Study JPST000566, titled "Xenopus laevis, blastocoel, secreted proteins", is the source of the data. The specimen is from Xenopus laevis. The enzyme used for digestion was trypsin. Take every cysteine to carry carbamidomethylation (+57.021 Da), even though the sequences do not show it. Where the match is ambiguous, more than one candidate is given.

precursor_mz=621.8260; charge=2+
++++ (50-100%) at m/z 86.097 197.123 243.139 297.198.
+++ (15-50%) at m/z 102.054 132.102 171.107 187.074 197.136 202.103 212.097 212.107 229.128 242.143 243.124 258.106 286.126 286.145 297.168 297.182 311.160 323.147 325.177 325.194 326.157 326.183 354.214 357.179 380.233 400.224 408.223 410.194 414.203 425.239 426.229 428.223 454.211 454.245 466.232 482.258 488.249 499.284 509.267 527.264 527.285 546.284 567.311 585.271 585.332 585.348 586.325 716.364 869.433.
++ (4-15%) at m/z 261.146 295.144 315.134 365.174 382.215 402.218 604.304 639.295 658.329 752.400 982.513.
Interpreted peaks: 132.102: y1, 261.146: y2, 585.332: y6, 716.364: y7, 171.107: b2, 242.143: b3, 428.223: b5, 527.285: b6, 658.329: b7, 869.433: b10, 982.513: b11, 243.139: y2-H2O, 567.311: y6-H2O, 410.194: b5-H2O, 509.267: b6-H2O, 400.224: a5, 499.284: a6, 212.107: internal PGG, 258.106: internal AGE, 286.126: internal MPG, 286.145: internal GEV, 325.194: internal PGGI, 357.179: internal AGEV, 86.097: imm(L/I), 102.054: imm(E)
Proposed sequence: GLAGEVMPGGIEL (confidence 99%)
Molecular formula: C54H91N13O18S
Theoretical neutral mass: 1241.6326 Da
Bond coverage: 8 of 12
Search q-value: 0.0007
Neutral mass: 1241.637 Da